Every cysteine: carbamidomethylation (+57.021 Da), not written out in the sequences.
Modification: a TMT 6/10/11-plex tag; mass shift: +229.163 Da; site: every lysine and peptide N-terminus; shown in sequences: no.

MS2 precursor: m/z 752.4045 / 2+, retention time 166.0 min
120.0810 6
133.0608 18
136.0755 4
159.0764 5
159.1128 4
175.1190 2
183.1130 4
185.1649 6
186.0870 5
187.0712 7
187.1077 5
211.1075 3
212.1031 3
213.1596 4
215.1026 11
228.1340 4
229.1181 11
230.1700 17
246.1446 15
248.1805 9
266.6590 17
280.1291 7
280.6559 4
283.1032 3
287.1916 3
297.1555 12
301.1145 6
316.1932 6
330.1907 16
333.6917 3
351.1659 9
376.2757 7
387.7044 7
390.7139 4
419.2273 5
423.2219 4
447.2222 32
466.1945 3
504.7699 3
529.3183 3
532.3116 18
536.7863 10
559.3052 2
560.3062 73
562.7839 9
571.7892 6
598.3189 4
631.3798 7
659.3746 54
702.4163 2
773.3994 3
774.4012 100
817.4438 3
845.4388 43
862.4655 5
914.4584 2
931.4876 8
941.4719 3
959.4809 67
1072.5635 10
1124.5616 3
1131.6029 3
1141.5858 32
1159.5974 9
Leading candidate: GCIVDANLSVLN
Probability: 99%
Elemental formula: C61[13C]4H111N16[15N]O21S
Mass error: -1.4 ppm
Matched intensity: 76%
Bond coverage: 11 of 11
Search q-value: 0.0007
Neutral mass: 1502.794 Da
Cleavage: one end was not made by the enzyme
Order not fixed by the main ion series: none
Fragment assignments: 133.06 y1; 159.08 internal DA-CO; 159.11 internal SV-CO; 185.16 internal IV-CO; 186.09 internal AN; 187.07 internal DA; 187.11 internal SV; 213.16 internal IV; 215.10 internal VD; 228.13 y2-H2O; 229.12 y2-NH3; 230.17 tag ion; 246.14 y2; 287.19 b1; 301.11 internal DAN; 419.23 a2; 447.22 b2; 532.31 a3; 560.31 b3; 631.38 a4; 659.37 b4; 774.40 b5; 817.44 a6; 845.44 b6; 931.49 a7; 941.47 b7-H2O; 959.48 b7; 1072.56 b8; 1131.60 a9; 1141.59 b9-H2O; 1159.60 b9

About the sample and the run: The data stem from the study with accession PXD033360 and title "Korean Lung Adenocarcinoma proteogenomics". Sample organism: Homo sapiens. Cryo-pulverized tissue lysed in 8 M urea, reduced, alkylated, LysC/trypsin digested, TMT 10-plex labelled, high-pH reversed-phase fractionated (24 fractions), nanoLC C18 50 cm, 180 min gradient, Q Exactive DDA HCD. Enzyme: trypsin. Fragmentation was carried out by HCD, with Q Exactive as the instrument.